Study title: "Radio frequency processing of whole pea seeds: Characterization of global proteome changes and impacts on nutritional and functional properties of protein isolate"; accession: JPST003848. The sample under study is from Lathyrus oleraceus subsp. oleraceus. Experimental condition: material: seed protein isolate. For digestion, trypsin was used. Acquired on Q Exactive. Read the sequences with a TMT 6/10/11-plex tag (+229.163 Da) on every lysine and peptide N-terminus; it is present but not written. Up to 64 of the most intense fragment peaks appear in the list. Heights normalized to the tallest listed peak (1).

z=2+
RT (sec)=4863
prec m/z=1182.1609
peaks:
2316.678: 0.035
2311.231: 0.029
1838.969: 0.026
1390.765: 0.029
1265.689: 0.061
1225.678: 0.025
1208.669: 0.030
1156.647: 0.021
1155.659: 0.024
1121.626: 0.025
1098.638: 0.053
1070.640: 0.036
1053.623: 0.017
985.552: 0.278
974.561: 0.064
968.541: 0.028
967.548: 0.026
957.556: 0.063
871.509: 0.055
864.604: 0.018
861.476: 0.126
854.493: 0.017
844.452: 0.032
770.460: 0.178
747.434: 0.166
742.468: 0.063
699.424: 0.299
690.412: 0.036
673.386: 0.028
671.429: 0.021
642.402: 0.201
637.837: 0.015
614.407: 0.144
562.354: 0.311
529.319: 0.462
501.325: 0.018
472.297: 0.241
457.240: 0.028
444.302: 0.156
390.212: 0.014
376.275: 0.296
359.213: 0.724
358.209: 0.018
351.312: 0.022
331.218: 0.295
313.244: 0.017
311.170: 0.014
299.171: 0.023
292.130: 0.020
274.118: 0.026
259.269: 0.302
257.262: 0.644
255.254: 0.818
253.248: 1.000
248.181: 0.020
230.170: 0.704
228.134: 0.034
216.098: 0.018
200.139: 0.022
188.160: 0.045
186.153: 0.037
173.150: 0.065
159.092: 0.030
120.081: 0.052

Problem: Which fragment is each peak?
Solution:
- immonium F, 120.081
- immonium W, 159.092
- int(NI-CO), 200.139
- int(TN), 216.098
- int(NI), 228.134
- whole tag, 230.170
- int(GSF-H2O), 274.118
- int(GSF), 292.130
- int(GLGA), 299.171
- a1+, 331.218
- b1+, 359.213
- y1+, 376.275
- a2+, 444.302
- b2+, 472.297
- a3+, 501.325
- b3+, 529.319
- y2+, 562.354
- a4+, 614.407
- b4+, 642.402
- a5+, 671.429
- y3-NH3+, 673.386
- y3+, 690.412
- b5+, 699.424
- a6+, 742.468
- y4+, 747.434
- b6+, 770.460
- y5-NH3+, 844.452
- y5+, 861.476
- b7+, 871.509
- a8+, 957.556
- b8-H2O+, 967.548
- y6+, 974.561
- b8+, 985.552
- a9+, 1070.640
- b9+, 1098.638
- y7+, 1121.626
- b10+, 1155.659
- y8+, 1208.669
- y9+, 1265.689

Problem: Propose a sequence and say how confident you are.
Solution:
#1 EIGLGATNIGSFINGQWK	firm, 99%

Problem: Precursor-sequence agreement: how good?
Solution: Calc. m/z 1182.1598, error +0.9 ppm.